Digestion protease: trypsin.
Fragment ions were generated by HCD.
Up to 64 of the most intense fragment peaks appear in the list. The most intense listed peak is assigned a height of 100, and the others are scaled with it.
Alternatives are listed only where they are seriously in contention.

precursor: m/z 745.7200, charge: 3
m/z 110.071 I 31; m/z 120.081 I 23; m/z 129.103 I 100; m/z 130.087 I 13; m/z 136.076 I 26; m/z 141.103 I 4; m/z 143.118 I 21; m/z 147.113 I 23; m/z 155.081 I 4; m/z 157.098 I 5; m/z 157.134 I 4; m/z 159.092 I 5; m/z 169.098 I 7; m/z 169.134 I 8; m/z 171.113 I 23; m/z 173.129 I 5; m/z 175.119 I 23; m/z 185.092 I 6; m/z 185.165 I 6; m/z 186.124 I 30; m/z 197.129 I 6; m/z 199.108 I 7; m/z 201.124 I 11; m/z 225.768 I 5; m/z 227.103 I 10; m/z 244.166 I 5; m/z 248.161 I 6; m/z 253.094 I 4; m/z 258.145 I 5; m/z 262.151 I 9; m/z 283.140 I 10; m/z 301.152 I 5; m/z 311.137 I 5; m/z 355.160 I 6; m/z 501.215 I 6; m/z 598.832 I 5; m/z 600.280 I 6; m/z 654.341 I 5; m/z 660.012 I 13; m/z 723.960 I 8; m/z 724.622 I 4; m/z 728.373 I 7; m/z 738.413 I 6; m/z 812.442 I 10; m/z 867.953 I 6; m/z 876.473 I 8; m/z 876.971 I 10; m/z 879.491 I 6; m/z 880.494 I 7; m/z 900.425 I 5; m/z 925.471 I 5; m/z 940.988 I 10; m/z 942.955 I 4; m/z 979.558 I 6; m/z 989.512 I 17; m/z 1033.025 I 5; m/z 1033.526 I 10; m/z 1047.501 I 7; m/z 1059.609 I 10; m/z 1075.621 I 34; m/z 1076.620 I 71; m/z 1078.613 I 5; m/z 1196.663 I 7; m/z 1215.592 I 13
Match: VASPEQAQEVHAAVRDWLTK (prob. 0.90)
PTMs: none
Formula: C98H155N29O31
Calculated monoisotopic mass: 2234.1444 Da
Bonds covered: 9 of 19
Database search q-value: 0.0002
Order taken from the database: V1-A2, A7-V10, A12-L18
Fragment ions: 110.071 imm. H, 129.103 y(1)-H2O, 130.087 y(1)-NH3, 143.118 a(2), 147.113 y(1), 159.092 imm. W, 171.113 b(2), 248.161 y(2), 258.145 b(3), 355.160 internal PEQ, 598.832 y(10)++, 660.012 y(17)+++, 812.442 y(14)++, 867.953 y(15)-NH3++, 876.473 y(15)++, 876.971 y(15)++ M+1, 940.988 y(16)++, 989.512 y(17)++, 1033.025 y(18)++, 1033.526 y(18)++ M+1, 1059.609 y(9), 1196.663 y(10)